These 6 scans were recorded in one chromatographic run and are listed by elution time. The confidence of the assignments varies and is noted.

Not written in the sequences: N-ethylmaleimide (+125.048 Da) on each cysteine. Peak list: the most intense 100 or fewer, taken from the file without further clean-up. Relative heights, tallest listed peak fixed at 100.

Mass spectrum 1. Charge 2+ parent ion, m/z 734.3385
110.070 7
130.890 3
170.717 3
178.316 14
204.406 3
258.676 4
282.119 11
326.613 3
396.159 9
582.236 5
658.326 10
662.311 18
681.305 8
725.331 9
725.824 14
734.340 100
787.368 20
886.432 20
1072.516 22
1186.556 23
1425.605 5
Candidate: SGHNWVEGQGSGPR (highly likely)
Modified residues: none | Elemental formula: C61H90N22O21
Annotated peaks:
110.070 → imm H
282.119 → b(3)
396.159 → b(4)
582.236 → b(5)
658.326 → y(7)
662.311 → y(12)(2+)
681.305 → b(6)
725.331 → p-H2O(2+)
725.824 → p-NH3(2+)
734.340 → p(2+)
787.368 → y(8)
886.432 → y(9)
1072.516 → y(10)
1186.556 → y(11)

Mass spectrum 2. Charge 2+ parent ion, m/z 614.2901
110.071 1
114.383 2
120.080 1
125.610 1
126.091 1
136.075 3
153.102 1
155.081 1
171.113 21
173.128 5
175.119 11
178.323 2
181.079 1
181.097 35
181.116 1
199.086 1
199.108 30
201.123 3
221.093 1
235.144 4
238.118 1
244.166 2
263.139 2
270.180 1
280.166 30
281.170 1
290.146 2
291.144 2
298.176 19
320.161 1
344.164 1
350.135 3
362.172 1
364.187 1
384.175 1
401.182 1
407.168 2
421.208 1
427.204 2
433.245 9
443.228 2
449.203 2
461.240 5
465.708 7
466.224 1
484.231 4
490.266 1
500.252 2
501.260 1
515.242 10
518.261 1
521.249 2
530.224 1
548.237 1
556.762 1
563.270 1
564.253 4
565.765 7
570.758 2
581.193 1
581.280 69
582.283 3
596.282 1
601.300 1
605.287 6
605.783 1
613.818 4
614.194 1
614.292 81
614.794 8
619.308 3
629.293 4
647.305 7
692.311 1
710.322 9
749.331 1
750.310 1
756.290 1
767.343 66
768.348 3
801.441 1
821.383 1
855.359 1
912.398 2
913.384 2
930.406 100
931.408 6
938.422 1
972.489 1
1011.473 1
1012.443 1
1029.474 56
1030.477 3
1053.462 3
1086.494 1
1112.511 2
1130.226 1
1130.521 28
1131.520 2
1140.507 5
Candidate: PTVYGEPGHDR (almost certain)
Modified residues: none | Elemental formula: C53H78N16O18
Annotated peaks:
110.071 → imm H
136.075 → imm Y
155.081 → int. PG
171.113 → a(2)
173.128 → int. TV-CO
175.119 → y(1)
181.097 → b(2)-H2O
199.108 → b(2)
201.123 → int. TV
221.093 → int. YG
235.144 → int. VY-CO
263.139 → int. VY
270.180 → a(3)
280.166 → b(3)-H2O
281.170 → b(3)-H2O 13C
290.146 → y(2)
291.144 → y(5)(2+)
298.176 → b(3)
320.161 → int. VYG
350.135 → int. YGE
364.187 → int. TVY
384.175 → y(7)(2+)
407.168 → int. PGHD
421.208 → int. TVYG
427.204 → y(3)
433.245 → a(4)
443.228 → b(4)-H2O
449.203 → int. VYGE
461.240 → b(4)
465.708 → y(8)(2+)
484.231 → y(4)
490.266 → a(5)
500.252 → b(5)-H2O
501.260 → b(5)-H2O 13C
515.242 → y(9)(2+)
518.261 → b(5)
556.762 → y(10)-H2O(2+)
563.270 → y(5)-H2O
564.253 → y(5)-NH3
565.765 → y(10)(2+)
581.280 → y(5)
582.283 → y(5) 13C
605.287 → p-H2O(2+)
614.292 → p(2+)
614.794 → p(2+) 13C
619.308 → a(6)
629.293 → b(6)-H2O
647.305 → b(6)
692.311 → y(6)-H2O
710.322 → y(6)
749.331 → y(7)-H2O
750.310 → y(7)-NH3
767.343 → y(7)
768.348 → y(7) 13C
912.398 → y(8)-H2O
913.384 → y(8)-NH3
930.406 → y(8)
931.408 → y(8) 13C
1011.473 → y(9)-H2O
1012.443 → y(9)-NH3
1029.474 → y(9)
1030.477 → y(9) 13C
1053.462 → b(10)
1112.511 → y(10)-H2O
1130.521 → y(10)
1131.520 → y(10) 13C

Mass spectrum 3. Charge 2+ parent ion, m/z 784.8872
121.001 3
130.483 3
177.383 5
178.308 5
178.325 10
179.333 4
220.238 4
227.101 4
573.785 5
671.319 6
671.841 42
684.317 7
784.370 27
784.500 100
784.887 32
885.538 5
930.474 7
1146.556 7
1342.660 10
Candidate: PEPVTDHNYQQLK (more likely than not)
Annotated peaks:
227.101 → b(2)
573.785 → y(9)(2+)
671.841 → y(11)(2+)
784.887 → p(2+)
930.474 → y(7)
1146.556 → y(9)
1342.660 → y(11)

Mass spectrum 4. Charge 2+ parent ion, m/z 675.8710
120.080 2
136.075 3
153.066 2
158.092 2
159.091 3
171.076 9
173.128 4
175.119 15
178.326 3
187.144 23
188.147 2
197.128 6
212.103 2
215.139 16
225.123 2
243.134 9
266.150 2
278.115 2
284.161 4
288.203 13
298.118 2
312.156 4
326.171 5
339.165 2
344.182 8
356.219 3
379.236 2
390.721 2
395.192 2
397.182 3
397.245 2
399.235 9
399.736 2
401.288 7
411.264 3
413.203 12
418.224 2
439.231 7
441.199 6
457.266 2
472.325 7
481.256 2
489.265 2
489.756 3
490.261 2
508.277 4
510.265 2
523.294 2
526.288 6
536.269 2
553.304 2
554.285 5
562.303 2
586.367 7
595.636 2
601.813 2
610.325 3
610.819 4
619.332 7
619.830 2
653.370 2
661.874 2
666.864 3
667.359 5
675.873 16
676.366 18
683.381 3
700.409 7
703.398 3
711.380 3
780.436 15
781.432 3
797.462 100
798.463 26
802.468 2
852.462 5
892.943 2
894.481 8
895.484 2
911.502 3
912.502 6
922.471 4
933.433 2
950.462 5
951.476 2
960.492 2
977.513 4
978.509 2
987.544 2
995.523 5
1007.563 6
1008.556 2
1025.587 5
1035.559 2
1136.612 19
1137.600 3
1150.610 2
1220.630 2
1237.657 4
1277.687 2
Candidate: TLEIN[Ammonia-loss]PNNAIIR (more likely than not)
Annotated peaks:
158.092 → y(1)-NH3
175.119 → y(1)
187.144 → a(2)
188.147 → a(2) 13C
197.128 → b(2)-H2O
212.103 → int. PN
215.139 → b(2)
225.123 → int. LE-H2O
243.134 → int. LE
288.203 → y(2)
326.171 → b(3)-H2O
344.182 → b(3)
356.219 → int. LEI
390.721 → y(7)-NH3(2+)
397.182 → int. PNNA
399.235 → y(7)(2+)
399.736 → y(7)(2+) 13C
401.288 → y(3)
439.231 → y(8)-NH3(2+)
457.266 → b(4)
472.325 → y(4)
510.265 → int. PNNAI
526.288 → a(5)
536.269 → b(5)-H2O
554.285 → b(5)
586.367 → y(5)
666.864 → p-H2O(2+)
667.359 → p-NH3(2+)
675.873 → p(2+)
683.381 → y(6)-NH3
700.409 → y(6)
780.436 → y(7)-NH3
797.462 → y(7)
798.463 → y(7) 13C
894.481 → y(8)
895.484 → y(8) 13C
933.433 → b(9)-NH3
950.462 → b(9)
1007.563 → y(9)
1136.612 → y(10)

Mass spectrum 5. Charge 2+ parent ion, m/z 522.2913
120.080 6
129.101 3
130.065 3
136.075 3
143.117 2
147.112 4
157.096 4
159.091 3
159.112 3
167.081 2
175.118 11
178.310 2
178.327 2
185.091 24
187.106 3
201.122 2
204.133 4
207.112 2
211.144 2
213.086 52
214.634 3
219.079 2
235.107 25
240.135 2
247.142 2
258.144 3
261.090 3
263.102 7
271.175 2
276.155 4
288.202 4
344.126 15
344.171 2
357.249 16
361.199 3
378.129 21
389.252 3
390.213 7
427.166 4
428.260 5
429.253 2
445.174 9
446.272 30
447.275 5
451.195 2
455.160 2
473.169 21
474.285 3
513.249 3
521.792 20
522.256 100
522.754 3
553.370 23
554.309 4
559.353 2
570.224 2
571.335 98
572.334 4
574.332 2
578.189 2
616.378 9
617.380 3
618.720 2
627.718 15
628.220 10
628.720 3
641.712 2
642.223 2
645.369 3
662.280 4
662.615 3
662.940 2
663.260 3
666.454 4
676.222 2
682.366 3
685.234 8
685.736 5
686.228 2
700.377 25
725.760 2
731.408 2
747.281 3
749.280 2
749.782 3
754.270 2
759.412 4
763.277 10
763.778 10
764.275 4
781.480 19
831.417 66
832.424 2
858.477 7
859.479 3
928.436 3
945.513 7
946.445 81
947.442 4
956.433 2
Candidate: DFDIPVPIK (about even)
Annotated peaks:
120.080 → imm F
129.101 → y(1)-H2O
147.112 → y(1)
235.107 → a(2)
263.102 → b(2)
357.249 → y(3)
378.129 → b(3)
553.370 → y(5)
666.454 → y(6)
781.480 → y(7)

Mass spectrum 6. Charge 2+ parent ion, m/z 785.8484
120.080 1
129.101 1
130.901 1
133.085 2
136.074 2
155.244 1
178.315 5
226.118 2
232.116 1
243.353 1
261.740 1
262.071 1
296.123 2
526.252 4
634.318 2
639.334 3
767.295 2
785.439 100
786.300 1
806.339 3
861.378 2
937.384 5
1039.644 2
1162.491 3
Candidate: MPLDEGYMPQINY (highly likely)
Modified residues: none | Elemental formula: C70H103N15O22S2
Annotated peaks:
136.074 → imm Y
296.123 → y(2)
634.318 → y(5)
806.339 → b(7)
937.384 → b(8)
1162.491 → b(10)

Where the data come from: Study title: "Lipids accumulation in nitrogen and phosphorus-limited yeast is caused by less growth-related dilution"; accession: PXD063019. The study's record names Yarrowia lipolytica and Rhodotorula toruloides. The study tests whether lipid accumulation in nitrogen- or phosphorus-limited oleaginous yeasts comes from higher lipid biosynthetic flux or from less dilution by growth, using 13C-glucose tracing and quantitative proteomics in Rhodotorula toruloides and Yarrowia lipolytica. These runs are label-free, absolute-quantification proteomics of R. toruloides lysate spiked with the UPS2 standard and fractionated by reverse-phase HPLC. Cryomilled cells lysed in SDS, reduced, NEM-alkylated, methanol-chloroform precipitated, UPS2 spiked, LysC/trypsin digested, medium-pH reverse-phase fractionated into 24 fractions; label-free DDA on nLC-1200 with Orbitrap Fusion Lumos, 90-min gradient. Sample conditions: strain: IFO0880; material: cells; method: label-free data-dependent acquisition, Orbitrap Fusion Lumos. Proteolytic enzyme: trypsin. MS2 fragmentation method: HCD.